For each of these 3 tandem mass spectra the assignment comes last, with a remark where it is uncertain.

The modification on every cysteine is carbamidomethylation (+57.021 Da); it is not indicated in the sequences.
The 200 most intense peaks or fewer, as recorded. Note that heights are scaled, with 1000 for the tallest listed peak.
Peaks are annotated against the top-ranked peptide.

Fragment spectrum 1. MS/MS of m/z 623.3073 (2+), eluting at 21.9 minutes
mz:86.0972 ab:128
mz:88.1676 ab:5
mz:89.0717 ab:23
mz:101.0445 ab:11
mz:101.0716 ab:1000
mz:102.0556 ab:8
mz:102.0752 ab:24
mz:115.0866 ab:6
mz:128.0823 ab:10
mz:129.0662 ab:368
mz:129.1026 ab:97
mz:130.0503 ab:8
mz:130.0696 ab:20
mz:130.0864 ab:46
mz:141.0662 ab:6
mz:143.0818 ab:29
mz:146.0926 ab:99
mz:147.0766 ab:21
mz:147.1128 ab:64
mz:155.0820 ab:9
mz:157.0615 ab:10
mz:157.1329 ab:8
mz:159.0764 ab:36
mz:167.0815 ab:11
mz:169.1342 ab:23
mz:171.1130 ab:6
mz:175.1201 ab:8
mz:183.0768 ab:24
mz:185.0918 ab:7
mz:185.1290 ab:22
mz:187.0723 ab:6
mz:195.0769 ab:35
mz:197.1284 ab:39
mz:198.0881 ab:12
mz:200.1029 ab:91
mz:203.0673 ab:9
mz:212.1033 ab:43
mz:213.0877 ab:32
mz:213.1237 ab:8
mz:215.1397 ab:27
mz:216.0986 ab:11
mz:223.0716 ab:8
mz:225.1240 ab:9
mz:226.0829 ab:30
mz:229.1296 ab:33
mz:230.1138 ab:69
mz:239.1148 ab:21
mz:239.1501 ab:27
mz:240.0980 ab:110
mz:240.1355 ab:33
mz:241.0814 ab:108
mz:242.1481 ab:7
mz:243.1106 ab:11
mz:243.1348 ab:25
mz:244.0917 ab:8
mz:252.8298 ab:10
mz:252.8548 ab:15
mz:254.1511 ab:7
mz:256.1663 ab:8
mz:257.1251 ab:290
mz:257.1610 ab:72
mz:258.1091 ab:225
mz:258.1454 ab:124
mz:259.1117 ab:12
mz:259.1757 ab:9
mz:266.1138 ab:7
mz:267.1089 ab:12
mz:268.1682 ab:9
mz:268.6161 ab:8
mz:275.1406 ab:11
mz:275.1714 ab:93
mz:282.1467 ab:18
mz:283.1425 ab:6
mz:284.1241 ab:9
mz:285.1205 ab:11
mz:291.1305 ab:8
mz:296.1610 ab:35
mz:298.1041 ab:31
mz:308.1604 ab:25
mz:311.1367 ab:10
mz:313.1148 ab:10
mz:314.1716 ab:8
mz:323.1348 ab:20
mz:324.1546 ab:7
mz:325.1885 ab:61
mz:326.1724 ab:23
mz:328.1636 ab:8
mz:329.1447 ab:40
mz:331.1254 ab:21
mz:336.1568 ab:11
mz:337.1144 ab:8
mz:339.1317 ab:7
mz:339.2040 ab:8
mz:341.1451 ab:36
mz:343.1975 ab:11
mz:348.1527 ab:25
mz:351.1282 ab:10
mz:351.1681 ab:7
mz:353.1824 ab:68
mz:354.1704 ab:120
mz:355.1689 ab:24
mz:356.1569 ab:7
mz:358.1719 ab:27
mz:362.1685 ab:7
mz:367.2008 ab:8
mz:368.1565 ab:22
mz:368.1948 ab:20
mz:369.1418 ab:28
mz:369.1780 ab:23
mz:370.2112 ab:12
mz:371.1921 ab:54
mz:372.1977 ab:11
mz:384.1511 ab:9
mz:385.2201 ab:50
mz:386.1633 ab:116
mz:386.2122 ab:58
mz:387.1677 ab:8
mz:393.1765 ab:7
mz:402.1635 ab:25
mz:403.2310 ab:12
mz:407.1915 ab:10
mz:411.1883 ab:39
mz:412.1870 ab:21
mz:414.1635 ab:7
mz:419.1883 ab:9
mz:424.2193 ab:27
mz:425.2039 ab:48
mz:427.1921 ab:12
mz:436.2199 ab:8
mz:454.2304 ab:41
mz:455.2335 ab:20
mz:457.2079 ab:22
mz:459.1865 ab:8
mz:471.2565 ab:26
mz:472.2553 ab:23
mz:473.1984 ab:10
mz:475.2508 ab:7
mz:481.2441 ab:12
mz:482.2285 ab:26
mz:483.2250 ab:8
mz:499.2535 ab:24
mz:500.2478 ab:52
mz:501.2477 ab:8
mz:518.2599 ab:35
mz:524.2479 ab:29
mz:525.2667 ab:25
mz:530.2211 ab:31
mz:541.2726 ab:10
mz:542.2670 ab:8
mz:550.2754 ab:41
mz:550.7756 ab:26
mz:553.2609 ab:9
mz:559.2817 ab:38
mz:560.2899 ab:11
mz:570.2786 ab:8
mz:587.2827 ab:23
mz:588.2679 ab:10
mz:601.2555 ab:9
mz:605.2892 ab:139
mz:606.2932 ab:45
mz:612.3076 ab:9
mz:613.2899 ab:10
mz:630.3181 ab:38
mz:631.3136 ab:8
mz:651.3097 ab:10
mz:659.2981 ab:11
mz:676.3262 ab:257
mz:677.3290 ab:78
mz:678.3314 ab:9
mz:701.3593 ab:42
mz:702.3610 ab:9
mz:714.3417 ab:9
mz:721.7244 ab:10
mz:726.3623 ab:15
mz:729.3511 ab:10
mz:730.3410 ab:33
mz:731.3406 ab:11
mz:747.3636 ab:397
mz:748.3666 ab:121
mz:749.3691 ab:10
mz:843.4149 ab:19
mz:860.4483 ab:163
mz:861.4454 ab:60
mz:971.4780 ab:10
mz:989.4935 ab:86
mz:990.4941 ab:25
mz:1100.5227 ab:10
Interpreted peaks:
86.0972	imm L/I
101.0716	a2
102.0556	imm E
102.0752	a2 isotope
115.0866	int(AA-CO)
129.0662	b2
129.1026	y1-H2O
130.0696	b2 isotope
130.0864	y1-NH3
141.0662	int(AS-H2O)
143.0818	int(AA)
147.1128	y1
157.1329	int(LA-CO)
159.0764	int(AS)
185.1290	int(LA)
200.1029	int(AQ)
203.0673	int(SS(fo))
212.1033	int(AAS-H2O)
215.1397	int(EL-CO)
216.0986	int(S(fo)Q-CO)
225.1240	int(EL-H2O)
226.0829	int(S(fo)Q-H2O)
229.1296	a3
230.1138	int(AAS)
239.1148	b3-H2O
240.0980	b3-NH3
243.1348	int(EL)
244.0917	int(S(fo)Q)
256.1663	int(LAA)
257.1251	b3
257.1610	y2-H2O
258.1091	int(QE)
258.1454	y2-NH3
259.1117	int(QE) isotope
275.1714	y2
296.1610	int(ELA-H2O)
311.1367	int(AQE-H2O)
313.1148	int(SS(fo)Q-H2O)
314.1716	int(ELA)
329.1447	int(AQE)
331.1254	int(SS(fo)Q)
343.1975	int(LAAS)
353.1824	int(QEL-H2O)
358.1719	a4
368.1565	b4-H2O
369.1418	b4-NH3
371.1921	int(QEL)
372.1977	int(QEL) isotope
385.2201	y3-H2O
386.1633	b4
387.1677	b4 isotope
402.1635	int(ASS(fo)Q)
403.2310	y3
459.1865	int(SS(fo)QQ)
471.2565	a5
481.2441	b5-H2O
482.2285	b5-NH3
499.2535	b5
500.2478	y4-H2O
501.2477	y4-H2O isotope
518.2599	y4
550.2754	y10-H2O^2
550.7756	y10-H2O^2 isotope
553.2609	b6-NH3
559.2817	y10^2
587.2827	y5-H2O
588.2679	y5-NH3
605.2892	y5
606.2932	y5 isotope
659.2981	y6-NH3
676.3262	y6
677.3290	y6 isotope
678.3314	y6 2nd isotope
729.3511	y7-H2O
730.3410	y7-NH3
731.3406	y7-NH3 isotope
747.3636	y7
748.3666	y7 isotope
749.3691	y7 2nd isotope
843.4149	y8-NH3
860.4483	y8
861.4454	y8 isotope
971.4780	y9-H2O
989.4935	y9
990.4941	y9 isotope
1100.5227	y10-NH3
Best hit: GAQELAASS(fo)QQK, probability 0.85
Chemical formula: C50H84N16O21
Share of listed intensity explained: 74%
Backbone bonds with an ion: 10 of 11
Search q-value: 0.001
From protein: Calcium-binding and coiled-coil domain-containing protein 1 (CALCOCO1, Q9P1Z2)
Taxon: Homo sapiens
Precursor neutral mass: 1244.600 Da

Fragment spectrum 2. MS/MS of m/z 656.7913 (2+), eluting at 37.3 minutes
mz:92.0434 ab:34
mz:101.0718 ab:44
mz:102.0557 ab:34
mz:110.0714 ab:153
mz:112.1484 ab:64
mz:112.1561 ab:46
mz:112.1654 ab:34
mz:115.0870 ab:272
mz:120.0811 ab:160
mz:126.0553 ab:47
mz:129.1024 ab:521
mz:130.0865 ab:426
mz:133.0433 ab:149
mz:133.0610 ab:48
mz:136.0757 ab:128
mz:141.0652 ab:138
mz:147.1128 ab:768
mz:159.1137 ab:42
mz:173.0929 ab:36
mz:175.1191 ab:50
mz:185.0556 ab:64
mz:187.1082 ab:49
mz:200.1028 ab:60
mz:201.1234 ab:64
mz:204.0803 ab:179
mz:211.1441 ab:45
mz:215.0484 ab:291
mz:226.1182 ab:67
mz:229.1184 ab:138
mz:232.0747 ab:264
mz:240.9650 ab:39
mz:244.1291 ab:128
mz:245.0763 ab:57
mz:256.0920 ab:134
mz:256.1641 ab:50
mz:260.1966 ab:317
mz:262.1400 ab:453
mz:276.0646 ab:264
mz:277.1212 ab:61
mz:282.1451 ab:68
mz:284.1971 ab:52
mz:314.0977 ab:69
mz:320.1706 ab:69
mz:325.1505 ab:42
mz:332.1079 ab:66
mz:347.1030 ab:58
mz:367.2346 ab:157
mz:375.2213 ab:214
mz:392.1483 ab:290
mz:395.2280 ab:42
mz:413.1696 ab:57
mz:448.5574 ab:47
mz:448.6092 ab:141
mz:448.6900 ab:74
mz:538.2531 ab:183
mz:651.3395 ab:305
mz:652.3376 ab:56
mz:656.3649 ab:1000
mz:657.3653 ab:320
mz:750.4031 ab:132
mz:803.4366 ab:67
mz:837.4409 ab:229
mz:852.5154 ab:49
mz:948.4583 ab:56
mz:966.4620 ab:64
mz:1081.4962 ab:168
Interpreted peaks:
102.0557	imm E
129.1024	y1-H2O
130.0865	y1-NH3
133.0433	imm C(cam)
147.1128	y1
204.0803	a2
232.0747	b2
260.1966	y2
314.0977	int(DES-H2O)
332.1079	int(DES)
347.1030	b3
375.2213	y3
392.1483	int(LM(diox)D)
538.2531	y4
651.3395	y5
652.3376	y5 isotope
750.4031	y6
837.4409	y7
948.4583	y8-H2O
966.4620	y8
1081.4962	y9
Best hit: ACDESVLM(diox)DLK, probability 0.90
Chemical formula: C52H89N13O22S2
Share of listed intensity explained: 46%
Backbone bonds with an ion: 9 of 10
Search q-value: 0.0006
From protein: Probable ATP-dependent RNA helicase DDX41 (DDX41, Q9UJV9)
Taxon: Homo sapiens
Precursor neutral mass: 1311.568 Da

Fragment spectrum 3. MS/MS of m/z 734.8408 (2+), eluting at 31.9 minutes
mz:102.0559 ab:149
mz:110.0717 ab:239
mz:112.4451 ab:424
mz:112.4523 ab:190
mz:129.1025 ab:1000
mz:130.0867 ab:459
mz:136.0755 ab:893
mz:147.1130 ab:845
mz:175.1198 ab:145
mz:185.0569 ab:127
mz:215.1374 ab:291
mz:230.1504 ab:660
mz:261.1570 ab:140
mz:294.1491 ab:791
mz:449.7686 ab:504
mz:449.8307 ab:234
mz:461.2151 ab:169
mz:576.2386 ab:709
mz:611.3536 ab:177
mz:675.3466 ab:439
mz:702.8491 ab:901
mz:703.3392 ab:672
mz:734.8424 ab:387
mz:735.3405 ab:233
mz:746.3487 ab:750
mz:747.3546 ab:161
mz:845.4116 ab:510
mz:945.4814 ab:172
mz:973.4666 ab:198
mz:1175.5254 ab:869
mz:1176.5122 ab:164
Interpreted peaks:
129.1025	y1-H2O
130.0867	y1-NH3
147.1130	y1
230.1504	y2-CH4SO
294.1491	y2
461.2151	b3
576.2386	b4
734.8424	parent^2
735.3405	parent^2 isotope
746.3487	b6
747.3546	b6 isotope
845.4116	b7
945.4814	a8
973.4666	b8
1175.5254	b10
Best hit: (ac)-RFDDAVVQSDM(ox)K, probability 0.75
Precursor neutral mass: 1467.667 Da

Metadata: The sample was taken from Homo sapiens. The study asks which proteins interact with the autophagy receptor CALCOCO1 and how it mediates ER-phagy. EGFP-CALCOCO1 was immunoprecipitated from stably expressing HEK293 cells and bound proteins were identified by mass spectrometry, filtered against a GFP control pull-down. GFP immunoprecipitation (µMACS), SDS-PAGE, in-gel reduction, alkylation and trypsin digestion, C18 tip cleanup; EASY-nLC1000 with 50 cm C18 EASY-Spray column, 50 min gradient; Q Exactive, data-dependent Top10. Recorded for this sample: strain: Flp-In T-REx HEK293; material: cell lysate; genotype: stable expression of EGFP-CALCOCO1; treatment: bait: EGFP-CALCOCO1; extract: GFP immunoprecipitate. Proteins were digested with trypsin. Note that the data were acquired on Q Exactive with HCD fragmentation.